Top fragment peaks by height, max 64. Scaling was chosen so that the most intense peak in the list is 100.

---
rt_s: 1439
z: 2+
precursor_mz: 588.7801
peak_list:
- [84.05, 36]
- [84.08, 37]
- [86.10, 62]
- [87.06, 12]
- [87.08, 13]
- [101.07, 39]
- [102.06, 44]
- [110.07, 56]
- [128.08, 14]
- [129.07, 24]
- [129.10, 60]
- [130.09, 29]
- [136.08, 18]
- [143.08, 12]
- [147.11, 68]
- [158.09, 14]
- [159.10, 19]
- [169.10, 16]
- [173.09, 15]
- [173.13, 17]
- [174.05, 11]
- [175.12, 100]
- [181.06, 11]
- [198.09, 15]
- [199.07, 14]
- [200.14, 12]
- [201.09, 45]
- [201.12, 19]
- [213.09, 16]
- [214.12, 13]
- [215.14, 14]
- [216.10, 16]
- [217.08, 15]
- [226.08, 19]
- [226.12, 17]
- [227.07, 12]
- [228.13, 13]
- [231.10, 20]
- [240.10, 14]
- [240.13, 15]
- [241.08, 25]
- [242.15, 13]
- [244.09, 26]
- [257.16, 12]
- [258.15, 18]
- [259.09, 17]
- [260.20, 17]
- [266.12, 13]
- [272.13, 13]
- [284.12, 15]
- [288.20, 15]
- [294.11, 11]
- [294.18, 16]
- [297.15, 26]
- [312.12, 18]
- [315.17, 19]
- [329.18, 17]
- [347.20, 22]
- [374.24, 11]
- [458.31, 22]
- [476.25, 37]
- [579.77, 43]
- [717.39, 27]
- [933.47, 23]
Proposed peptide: QDSEQIEATR
Conf.: 99%
Lower-ranked matches: none close
Calculated mass: 1175.5418 Da; Explained intensity: 35%; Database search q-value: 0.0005; From protein: Cation efflux protein cytoplasmic domain-containing protein (CELE_F56C9.3, Q20864); Observed mass: 1175.546 Da; Stretches of unproven order: Q1-D2, S3-E4, Q5-I6, A8-T9
Peak identities: 175.12 y1; 86.10 L/I immonium; 102.06 E immonium; 579.77 precursor-H2O++; 101.07 a1; 476.25 y4; 84.05 E-H2O immonium; 717.39 y6; 244.09 b2; 933.47 y8; 347.20 y3; 226.08 b2-H2O; 216.10 a2; 158.09 y1-NH3; 227.07 b2-NH3

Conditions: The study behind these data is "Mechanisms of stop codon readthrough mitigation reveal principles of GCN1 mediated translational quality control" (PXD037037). The study's record names Caenorhabditis elegans and Homo sapiens. The protein sample was treated with trypsin for digestion. Setup: Q Exactive HF, HCD.